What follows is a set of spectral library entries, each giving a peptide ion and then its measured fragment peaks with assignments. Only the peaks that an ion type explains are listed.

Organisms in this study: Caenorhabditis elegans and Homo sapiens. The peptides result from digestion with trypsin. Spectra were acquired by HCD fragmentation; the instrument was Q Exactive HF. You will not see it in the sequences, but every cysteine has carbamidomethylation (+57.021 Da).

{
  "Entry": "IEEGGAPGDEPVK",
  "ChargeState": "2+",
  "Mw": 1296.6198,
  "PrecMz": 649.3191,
  "mass": [102.055,129.102,130.086,147.113,169.134,197.129,215.139,231.098,241.082,243.134,244.093,259.093,270.108,315.130,343.234,371.195,372.177,399.150,454.267,472.276,496.204,595.272,644.328,723.372,741.379,812.419,869.440,926.459,1037.494,1055.499,1166.519,1184.547],
  "relInt": [102,147,73,200,56,90,920,36,63,696,69,86,109,68,422,256,50,234,144,177,48,71,71,62,999,85,112,320,107,344,38,98],
  "ann": ["immonium E","y1-H2O","y1-NH3","y1","PV-CO internal","PV internal","a2","EE-CO internal","EE-H2O internal","b2","EGG internal","EE internal","PGD internal","EGGA internal","y3","y7++","b3","PGDE internal","y4-H2O","y4","PGDEP internal","PGDEPV internal","y6","y7-H2O","y7","y8","y9","y10","y11-H2O","y11","y12-H2O","y12"]
}
Est. probability: 99%